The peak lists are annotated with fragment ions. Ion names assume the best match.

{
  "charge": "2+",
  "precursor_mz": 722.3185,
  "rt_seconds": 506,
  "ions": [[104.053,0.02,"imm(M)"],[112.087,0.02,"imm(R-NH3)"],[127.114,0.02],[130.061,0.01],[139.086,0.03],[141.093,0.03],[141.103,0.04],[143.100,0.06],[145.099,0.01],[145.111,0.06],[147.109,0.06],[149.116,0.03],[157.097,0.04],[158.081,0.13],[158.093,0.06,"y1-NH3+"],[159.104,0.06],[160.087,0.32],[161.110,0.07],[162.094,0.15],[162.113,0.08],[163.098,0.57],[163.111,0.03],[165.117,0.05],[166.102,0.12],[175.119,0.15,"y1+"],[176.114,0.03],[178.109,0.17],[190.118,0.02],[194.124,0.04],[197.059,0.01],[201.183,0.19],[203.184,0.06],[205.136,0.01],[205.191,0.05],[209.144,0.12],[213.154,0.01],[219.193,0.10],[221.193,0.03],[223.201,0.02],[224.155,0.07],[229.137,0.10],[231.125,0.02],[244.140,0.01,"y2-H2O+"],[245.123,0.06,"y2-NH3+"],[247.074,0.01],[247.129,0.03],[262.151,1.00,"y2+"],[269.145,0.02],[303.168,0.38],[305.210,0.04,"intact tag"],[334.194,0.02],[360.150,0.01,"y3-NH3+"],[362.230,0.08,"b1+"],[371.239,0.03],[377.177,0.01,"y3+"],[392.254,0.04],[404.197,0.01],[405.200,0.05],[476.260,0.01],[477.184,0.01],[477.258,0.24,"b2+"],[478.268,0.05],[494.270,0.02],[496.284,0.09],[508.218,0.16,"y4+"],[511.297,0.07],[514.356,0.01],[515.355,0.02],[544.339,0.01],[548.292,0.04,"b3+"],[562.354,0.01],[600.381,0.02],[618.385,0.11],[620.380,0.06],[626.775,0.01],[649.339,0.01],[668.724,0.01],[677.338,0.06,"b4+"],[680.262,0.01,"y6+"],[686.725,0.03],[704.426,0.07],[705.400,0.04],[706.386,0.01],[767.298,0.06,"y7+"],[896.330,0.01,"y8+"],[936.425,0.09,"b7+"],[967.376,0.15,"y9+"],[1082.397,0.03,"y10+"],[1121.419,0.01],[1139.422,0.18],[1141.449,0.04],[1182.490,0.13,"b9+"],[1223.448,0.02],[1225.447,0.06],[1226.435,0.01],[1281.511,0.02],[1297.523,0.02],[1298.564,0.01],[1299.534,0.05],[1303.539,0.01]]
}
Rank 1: (+304.21)-GDAESGDMDSR
Probability: 99%
Runners-up: none
Chemical formula: C48[13C]7H90N17[15N]O25S
Theoretical neutral mass: 1442.6250 Da
Intensity explained: 34%
Cleavages seen: 9 of 10
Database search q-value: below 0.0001
Observed mass: 1442.622 Da

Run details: Organism(s): Acanthochromis polyacanthus. Sample details: material: whole brain; time: juvenile, 5 weeks old; extract: protein, tryptic peptides, SCX fractionated; mixed channels: control and elevated CO2 (short-term, long-term, inter-generational) for sensitive and tolerant parental phenotypes. Proteins were subjected to digestion with trypsin. Spectra from Q Exactive HF.